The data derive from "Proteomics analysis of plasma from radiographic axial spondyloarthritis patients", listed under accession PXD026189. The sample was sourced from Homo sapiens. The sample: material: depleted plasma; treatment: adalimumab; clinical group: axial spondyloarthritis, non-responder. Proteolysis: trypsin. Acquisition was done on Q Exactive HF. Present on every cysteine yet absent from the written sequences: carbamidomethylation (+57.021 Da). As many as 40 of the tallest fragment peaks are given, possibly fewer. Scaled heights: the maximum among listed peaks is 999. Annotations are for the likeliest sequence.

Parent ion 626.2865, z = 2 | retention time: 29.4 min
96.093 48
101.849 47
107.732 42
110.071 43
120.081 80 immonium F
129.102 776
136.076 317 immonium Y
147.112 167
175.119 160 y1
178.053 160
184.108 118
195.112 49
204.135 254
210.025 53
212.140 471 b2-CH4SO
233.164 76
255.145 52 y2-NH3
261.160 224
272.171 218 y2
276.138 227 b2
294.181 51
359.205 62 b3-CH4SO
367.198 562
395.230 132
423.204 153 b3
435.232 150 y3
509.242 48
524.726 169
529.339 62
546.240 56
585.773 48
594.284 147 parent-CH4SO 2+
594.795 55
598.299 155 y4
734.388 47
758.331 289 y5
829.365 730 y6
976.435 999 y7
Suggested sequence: M[Oxidation]KFACYYPR 99%
Modifications: oxidation on M1
Theoretical neutral mass: 1250.5576 Da
Explained intensity: 56%
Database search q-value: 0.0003
Precursor neutral mass: 1250.558 Da
Residues the ladder does not order: M1-K2